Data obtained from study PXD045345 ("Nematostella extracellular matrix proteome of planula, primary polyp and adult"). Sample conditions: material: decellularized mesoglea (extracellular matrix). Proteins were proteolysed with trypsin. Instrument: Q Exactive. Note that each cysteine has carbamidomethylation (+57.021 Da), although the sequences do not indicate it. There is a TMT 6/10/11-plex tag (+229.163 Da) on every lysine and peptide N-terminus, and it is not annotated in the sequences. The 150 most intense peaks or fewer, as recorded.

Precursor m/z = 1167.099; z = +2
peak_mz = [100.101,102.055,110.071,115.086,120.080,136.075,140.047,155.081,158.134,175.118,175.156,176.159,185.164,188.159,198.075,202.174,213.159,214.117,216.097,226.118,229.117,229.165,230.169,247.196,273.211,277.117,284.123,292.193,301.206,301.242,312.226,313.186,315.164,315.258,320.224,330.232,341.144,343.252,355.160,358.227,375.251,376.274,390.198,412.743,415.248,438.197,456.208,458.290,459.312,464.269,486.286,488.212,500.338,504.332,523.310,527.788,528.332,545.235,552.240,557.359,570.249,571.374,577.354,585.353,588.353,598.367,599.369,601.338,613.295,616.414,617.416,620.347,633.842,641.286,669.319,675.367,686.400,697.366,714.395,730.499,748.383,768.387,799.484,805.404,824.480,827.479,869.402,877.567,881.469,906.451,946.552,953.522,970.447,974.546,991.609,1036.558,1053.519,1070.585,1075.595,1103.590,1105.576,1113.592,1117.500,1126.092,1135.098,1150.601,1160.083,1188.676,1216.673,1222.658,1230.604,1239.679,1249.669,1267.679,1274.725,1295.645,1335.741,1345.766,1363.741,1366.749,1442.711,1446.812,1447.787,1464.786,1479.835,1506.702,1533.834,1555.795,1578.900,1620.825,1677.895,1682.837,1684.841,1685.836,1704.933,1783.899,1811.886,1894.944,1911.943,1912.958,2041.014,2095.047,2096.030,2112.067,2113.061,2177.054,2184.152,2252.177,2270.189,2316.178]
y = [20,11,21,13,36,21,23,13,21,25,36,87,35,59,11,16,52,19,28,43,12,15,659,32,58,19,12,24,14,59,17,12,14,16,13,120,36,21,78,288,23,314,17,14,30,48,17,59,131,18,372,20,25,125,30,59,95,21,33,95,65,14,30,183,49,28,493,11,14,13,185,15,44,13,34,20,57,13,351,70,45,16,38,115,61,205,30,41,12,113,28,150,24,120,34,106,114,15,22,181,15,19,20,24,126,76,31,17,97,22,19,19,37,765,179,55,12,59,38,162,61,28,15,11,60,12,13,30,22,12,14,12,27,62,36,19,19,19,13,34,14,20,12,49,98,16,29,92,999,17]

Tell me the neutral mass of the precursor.
Computed: 2332.183 Da. Method: (m/z − 1.00728) × 2.

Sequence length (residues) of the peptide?
Residue count: 15.

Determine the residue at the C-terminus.
Lysine (K).

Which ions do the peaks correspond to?
376.27 (y1), 523.31 (y2), 869.40 (y5), 970.45 (y6), 1230.60 (y8), 1506.70 (y10), 358.23 (b1), 486.29 (b2), 585.35 (b3), 714.40 (b4), 827.48 (b5), 974.55 (b6), 1103.59 (b7), 1216.67 (b8), 1363.74 (b9), 1464.79 (b10), 459.31 (y2-CH4SO), 588.35 (y3-CH4SO), 748.38 (y4-CH4SO), 805.40 (y5-CH4SO), 906.45 (y6-CH4SO), 1053.52 (y7-CH4SO), 1295.65 (y9-CH4SO), 1442.71 (y10-CH4SO), 1555.80 (y11-CH4SO), 1684.84 (y12-CH4SO), 1783.90 (y13-CH4SO), 697.37 (b4-NH3), 330.23 (a1), 458.29 (a2), 557.36 (a3), 686.40 (a4), 799.48 (a5), 946.55 (a6), 1075.60 (a7), 1188.68 (a8), 1335.74 (a9), 1135.10 (precursor-CH4SO 2+), 390.20 (int(ELF)), 102.06 (immonium E), 120.08 (immonium F), 230.17 (tag ion)

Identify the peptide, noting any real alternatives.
{"QQVELFELFTGCEM(+15.99)K": 0.99}

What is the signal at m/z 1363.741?
Ion: b9. m/z: 1363.741. Corresponds to the first 9 residues (QQVELFELF), charge 1+.